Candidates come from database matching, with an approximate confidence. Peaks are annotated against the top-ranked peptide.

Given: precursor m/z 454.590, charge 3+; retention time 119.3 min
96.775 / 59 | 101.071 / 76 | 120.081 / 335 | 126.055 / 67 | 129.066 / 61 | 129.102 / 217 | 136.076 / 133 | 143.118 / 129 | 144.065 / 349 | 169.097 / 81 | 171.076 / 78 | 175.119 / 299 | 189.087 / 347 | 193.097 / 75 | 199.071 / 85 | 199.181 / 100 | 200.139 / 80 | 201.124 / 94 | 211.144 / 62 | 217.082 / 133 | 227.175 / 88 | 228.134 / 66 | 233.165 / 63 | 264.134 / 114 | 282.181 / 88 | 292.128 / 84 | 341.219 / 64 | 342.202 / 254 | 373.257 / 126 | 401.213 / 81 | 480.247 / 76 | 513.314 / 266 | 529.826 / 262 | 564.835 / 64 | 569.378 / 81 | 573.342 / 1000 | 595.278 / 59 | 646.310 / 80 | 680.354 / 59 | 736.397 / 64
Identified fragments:
175.119	y1 +R
373.257	y3 +VV
569.378	y5 +PV
529.826	y9++
573.342	y10++ +S
217.082	b2 +DT
199.071	b2-H2O
189.087	a2
136.076	imm(Y)
Putative IDs:
* DTSGIRYPVVVR - strong, 90%
Mods: none; Calculated mass: 1360.7463 Da; Measured neutral mass: 1360.748 Da; Specificity: one end was not made by the enzyme

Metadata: Conditions of this sample: organism: Synechococcus; treatment: cyanophage infection. Proteins were proteolysed with trypsin. Data were collected with HCD fragmentation on Q Exactive.